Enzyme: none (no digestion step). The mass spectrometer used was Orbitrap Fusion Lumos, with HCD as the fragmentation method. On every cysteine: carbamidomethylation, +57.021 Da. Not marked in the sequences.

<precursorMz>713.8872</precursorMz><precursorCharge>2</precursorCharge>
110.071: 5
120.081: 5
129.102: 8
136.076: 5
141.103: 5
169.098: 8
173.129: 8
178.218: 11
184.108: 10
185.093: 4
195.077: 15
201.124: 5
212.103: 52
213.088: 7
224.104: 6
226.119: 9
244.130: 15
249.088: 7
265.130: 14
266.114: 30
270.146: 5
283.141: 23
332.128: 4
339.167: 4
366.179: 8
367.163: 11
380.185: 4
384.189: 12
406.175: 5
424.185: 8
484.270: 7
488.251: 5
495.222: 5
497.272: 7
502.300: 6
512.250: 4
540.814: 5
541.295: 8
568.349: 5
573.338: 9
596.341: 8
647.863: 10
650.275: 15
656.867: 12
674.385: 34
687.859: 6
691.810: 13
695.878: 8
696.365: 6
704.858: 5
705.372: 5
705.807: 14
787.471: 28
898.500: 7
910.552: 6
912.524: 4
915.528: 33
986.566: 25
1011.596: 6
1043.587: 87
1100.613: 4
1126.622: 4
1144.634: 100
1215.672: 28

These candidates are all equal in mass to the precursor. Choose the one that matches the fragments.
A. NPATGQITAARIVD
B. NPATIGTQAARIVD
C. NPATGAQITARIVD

Option: C; peptide: NPATGAQITARIVD.

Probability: 99%
Annotated peaks: 1144.634 -> y11+ | 1043.587 -> y10+ | 212.103 -> b2+ | 674.385 -> y6+ | 915.528 -> y8+ | 266.114 -> b3-NH3+ | 787.471 -> y7+ | 1215.672 -> y12+ | 986.566 -> y9+ | 283.141 -> b3+ | 195.077 -> b2-NH3+ | 265.130 -> b3-H2O+ | 656.867 -> y13++ | 384.189 -> b4+ | 367.163 -> b4-NH3+ | 647.863 -> y13-H2O++ | 184.108 -> a2+ | 573.338 -> y5+ | 541.295 -> b11++ | 366.179 -> b4-H2O+ | 169.098 -> int(PA) | 424.185 -> b5-NH3+ | 898.500 -> y8-NH3+ | 502.300 -> y4+ | 270.146 -> int(PAT) | 495.222 -> b6-NH3+ | 141.103 -> int(PA-CO) | 705.372 -> precursor-NH3++ | 512.250 -> b6+ | 1126.622 -> y11-H2O+